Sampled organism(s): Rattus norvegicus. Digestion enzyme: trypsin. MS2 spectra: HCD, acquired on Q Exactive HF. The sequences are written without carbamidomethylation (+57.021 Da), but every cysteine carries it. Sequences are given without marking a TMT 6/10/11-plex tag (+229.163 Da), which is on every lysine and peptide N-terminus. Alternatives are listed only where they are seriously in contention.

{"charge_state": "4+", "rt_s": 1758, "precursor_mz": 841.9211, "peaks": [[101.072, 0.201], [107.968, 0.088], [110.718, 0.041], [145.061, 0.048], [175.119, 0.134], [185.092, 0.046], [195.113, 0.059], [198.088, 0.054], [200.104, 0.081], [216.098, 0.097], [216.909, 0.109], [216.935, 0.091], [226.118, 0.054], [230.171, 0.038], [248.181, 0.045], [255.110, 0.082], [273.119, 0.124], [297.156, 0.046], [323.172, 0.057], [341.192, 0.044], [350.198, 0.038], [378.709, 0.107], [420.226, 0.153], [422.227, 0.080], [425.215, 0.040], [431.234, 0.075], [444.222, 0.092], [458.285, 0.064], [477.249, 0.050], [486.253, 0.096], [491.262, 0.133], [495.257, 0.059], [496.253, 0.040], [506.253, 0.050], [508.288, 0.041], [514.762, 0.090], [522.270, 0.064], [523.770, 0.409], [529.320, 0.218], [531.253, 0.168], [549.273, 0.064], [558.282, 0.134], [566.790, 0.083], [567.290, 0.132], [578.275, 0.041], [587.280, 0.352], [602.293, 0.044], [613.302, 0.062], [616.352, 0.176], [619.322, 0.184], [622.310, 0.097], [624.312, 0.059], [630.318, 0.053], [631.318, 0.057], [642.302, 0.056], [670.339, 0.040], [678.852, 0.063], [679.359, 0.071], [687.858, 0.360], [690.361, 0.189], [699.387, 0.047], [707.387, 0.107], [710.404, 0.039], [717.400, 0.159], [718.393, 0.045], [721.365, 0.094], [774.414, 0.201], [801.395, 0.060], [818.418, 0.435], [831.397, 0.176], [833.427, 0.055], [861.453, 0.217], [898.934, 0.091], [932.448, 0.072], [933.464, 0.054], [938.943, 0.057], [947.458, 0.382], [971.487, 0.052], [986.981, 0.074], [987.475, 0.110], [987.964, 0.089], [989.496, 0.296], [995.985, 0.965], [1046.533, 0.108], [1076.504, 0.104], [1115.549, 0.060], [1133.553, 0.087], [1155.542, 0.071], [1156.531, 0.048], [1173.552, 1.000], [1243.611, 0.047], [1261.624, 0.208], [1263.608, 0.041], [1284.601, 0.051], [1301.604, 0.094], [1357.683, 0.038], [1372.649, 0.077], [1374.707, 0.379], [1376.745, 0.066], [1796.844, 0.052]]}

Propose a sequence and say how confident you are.
DLASTGSQGSQLPPPQAQAQPSGTGGSVSGPDR (almost certain)

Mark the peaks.
101.072 is Q immonium; 145.061 is int(GS); 175.119 is y1; 185.092 is int(PS); 195.113 is int(PP); 198.088 is int(SQ-18); 200.104 is int(QA); 216.098 is int(SQ); 226.118 is int(PQ); 230.171 is tag ion; 273.119 is y2-17; 297.156 is int(PQA); 323.172 is int(PPQ); 420.226 is int(PPPQ); 425.215 is int(PQAQ); 444.222 is y4; 458.285 is b2; 491.262 is int(PPPQA); 496.253 is int(PQAQA); 522.270 is int(PPQAQ); 529.320 is b3; 531.253 is y5; 578.275 is y13-18^2+; 587.280 is y13^2+; 616.352 is b4; 619.322 is int(PPPQAQ); 624.312 is int(PQAQAQ); 630.318 is y6; 642.302 is y14-18^2+; 699.387 is b5-18; 717.400 is b5; 774.414 is b6; 831.397 is y9; 861.453 is b7; 898.934 is y19^2+; 932.448 is y10; 938.943 is y20-17^2+; 947.458 is y20^2+; 986.981 is y21-18^2+; 987.475 is y21-17^2+; 995.985 is y21^2+; 1046.533 is b9; 1076.504 is y12; 1115.549 is b10-18; 1155.542 is y13-18; 1156.531 is y13-17; 1173.552 is y13; 1243.611 is b11-18; 1261.624 is b11; 1301.604 is y14; 1357.683 is b12-17; 1372.649 is y15; 1374.707 is b12; 1796.844 is y19